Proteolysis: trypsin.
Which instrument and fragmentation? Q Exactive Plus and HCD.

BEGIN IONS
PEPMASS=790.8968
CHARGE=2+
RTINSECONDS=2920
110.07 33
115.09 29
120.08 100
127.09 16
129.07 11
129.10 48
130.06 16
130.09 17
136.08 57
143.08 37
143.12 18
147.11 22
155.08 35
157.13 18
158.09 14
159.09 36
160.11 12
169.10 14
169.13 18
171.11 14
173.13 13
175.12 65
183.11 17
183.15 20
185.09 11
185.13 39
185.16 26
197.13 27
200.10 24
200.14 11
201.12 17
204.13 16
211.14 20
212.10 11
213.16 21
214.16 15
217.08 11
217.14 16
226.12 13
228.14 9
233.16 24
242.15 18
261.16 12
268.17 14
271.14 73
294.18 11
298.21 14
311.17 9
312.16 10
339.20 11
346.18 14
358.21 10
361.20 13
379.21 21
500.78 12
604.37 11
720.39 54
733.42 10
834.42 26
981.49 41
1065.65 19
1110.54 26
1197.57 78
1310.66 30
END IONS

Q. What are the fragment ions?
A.
a2: 115.09
immonium F: 120.08
b2: 143.08
y1-NH3: 158.09
y1: 175.12
b3: 271.14
y3-H2O: 361.20
y3: 379.21
y6: 720.39
y7: 834.42
y8: 981.49
y9: 1110.54
y10: 1197.57
y11: 1310.66

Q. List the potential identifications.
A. AAQLSEFNPMLGFR - 99%